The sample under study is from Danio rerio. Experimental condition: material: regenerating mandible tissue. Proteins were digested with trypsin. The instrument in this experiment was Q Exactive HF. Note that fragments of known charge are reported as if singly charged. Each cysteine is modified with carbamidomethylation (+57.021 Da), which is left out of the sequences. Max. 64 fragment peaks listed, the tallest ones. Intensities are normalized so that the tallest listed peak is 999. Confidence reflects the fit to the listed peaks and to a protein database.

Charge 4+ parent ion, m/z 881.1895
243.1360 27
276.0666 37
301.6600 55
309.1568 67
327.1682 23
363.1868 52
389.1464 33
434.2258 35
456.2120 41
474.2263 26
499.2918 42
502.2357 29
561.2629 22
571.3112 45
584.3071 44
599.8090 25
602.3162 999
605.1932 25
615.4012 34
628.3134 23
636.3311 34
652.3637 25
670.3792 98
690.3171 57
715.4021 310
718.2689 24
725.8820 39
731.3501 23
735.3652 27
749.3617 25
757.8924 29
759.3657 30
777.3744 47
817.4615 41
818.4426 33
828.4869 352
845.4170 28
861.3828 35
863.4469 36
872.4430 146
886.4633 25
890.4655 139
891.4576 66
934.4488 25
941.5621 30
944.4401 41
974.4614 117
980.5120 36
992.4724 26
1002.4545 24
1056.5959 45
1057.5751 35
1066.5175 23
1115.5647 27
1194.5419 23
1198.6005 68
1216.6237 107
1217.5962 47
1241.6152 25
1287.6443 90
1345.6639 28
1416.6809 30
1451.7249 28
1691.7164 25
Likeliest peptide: LAN[Deamidated]GTIVGYPGATAYEGNILEAECDILIPAASEK - likely
Precursor neutral mass: 3520.729 Da
Fragment ions: [(243.1360, "int(LE)"), (276.0666, "int(CD)"), (301.6600, "y6 2+"), (327.1682, "int(PGAT)"), (363.1868, "y3"), (434.2258, "y4"), (456.2120, "int(PAASE)"), (502.2357, "int(CDIL)"), (571.3112, "b6"), (584.3071, "y6-H2O"), (599.8090, "y11-H2O 2+"), (602.3162, "y6"), (652.3637, "b7-H2O"), (670.3792, "b7"), (715.4021, "y7"), (828.4869, "y8"), (872.4430, "b9-H2O"), (886.4633, "y16 2+"), (890.4655, "b9"), (941.5621, "y9"), (1056.5959, "y10"), (1115.5647, "b12"), (1198.6005, "b13-H2O"), (1216.6237, "b13"), (1287.6443, "b14"), (1345.6639, "y12")]